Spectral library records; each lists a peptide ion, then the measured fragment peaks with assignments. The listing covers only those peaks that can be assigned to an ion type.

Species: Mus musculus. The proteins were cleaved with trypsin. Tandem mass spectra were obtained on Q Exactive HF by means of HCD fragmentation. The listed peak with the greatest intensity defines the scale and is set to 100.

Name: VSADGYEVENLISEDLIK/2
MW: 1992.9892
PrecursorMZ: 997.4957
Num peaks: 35
129.1019 75 y1-H2O
130.0859 45 y1-NH3
136.0752 100 Imm-Y
147.1118 87 y1
159.0765 14 int(SA)
159.1118 14 a2
169.0965 48 b2-H2O
187.1068 50 b2
193.0966 25 int(GY-CO)
201.1225 29 int(IS)
221.0916 10 int(GY)
229.1176 49 int(EV)
240.1327 35 b3-H2O
244.0912 13 int(EN)
260.1952 42 y2
274.1029 33 int(SAD)
331.1243 13 int(SADG)
336.1188 25 int(DGY)
357.1767 13 int(ENL)
358.1597 12 int(EVE)
373.1723 12 b4
373.2811 15 y3
445.1936 30 int(ISED)
465.1609 13 int(DGYE)
488.3010 29 y4
617.3467 12 y5
704.3849 91 y6
817.4615 59 y7
930.5492 26 y8
1044.5896 46 y9
1155.6115 14 y10-H2O
1173.6295 84 y10
1272.7003 82 y11
1401.7397 69 y12
1621.8176 14 y14
Chance of being right: 0.99

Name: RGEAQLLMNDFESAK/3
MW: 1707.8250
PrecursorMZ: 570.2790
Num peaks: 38
120.0806 16 Imm-F
129.1019 11 y1-H2O
130.0858 9 y1-NH3
147.1123 13 y1
159.0757 3 int(SA)
201.1226 6 y2-NH3
218.1490 6 y2
230.0755 6 int(ND)
235.1069 6 int(DF-CO)
246.0891 2 int(MN)
263.1011 3 int(DF)
271.6356 10 b5^2
277.1161 7 int(FE)
305.1806 27 y3
328.1779 2 b6^2
343.1706 9 b3
361.1138 9 int(MND)
377.1428 7 int(NDF)
414.2071 18 b4
416.2099 3 y4-H2O
434.2202 12 y4
506.1864 5 int(NDFE)
514.2697 15 a5
525.2430 5 b5-NH3
542.2653 100 b5
581.2896 17 y5
627.3541 50 a6
638.3230 5 b6-NH3
655.3491 83 b6
696.3167 13 y6
740.4393 16 a7
751.4088 3 b7-NH3
768.4349 29 b7
793.3280 5 y7-NH3
810.3571 38 y7
924.3732 3 y8-NH3
941.3991 39 y8
1054.4790 12 y9
Chance of being right: 0.99

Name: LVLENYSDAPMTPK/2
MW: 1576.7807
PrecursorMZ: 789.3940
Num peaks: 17
129.1017 66 y1-H2O
130.0858 29 y1-NH3
136.0746 31 Imm-Y
147.1121 46 y1
185.1641 100 a2
213.1586 97 b2
226.1525 8 y2-H2O
244.1639 63 y2
345.2103 9 y3
357.1736 15 int(LEN)
573.3009 52 y5
644.3442 27 y6
846.3981 27 y8
1009.4573 11 y9
1123.5126 16 y10
1252.5392 10 y11
1365.6177 15 y12
Chance of being right: 0.99

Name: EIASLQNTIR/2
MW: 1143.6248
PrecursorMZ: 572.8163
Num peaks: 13
158.0924 14 y1-NH3
175.1184 100 y1
215.1382 100 a2
225.1233 14 b2-H2O
243.1329 21 b2
296.1611 12 b3-H2O
383.1940 10 b4-H2O
503.2926 18 y4
614.3285 13 y5-NH3
631.3498 42 y5
744.4340 27 y6
831.4657 43 y7
902.5031 77 y8
Chance of being right: 0.99